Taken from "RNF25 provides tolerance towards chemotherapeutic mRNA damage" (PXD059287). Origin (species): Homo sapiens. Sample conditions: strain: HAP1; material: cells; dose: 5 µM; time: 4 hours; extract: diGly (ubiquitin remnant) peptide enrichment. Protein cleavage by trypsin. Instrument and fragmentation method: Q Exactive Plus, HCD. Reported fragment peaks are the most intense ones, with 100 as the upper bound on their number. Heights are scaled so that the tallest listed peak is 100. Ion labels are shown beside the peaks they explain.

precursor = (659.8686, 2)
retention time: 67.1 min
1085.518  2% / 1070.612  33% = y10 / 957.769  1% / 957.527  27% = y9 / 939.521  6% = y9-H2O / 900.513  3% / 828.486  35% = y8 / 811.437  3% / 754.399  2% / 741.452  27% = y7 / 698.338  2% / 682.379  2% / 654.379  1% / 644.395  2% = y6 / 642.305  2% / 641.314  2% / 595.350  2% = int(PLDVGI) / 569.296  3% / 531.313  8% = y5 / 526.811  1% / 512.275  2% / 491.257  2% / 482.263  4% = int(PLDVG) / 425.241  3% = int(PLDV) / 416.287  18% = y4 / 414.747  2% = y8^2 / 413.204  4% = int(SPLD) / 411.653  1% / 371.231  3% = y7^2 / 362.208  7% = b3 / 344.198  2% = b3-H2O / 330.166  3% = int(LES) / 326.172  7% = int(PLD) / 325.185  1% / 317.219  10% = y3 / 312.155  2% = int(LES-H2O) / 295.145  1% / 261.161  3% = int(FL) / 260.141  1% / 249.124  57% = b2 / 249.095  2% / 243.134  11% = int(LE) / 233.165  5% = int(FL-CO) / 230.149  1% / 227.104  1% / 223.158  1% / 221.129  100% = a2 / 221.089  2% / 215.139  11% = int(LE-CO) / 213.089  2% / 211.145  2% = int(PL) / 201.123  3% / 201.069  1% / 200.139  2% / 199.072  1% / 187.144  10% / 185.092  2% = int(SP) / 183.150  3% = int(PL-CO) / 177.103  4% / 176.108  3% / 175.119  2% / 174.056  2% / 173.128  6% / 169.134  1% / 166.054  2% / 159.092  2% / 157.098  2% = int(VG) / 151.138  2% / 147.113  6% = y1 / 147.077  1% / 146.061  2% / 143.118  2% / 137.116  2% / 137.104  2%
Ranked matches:
- TFLESPLDVGIK: 99%
Formula: C61H99N13O19
Calculated monoisotopic mass: 1317.7180 Da
Mass error: +3.5 ppm
Explained intensity: 81%
Protein match: Rap guanine nucleotide exchange factor 6 (RAPGEF6, Q8TEU7)
Order taken from the database: T1-F2, G10-I11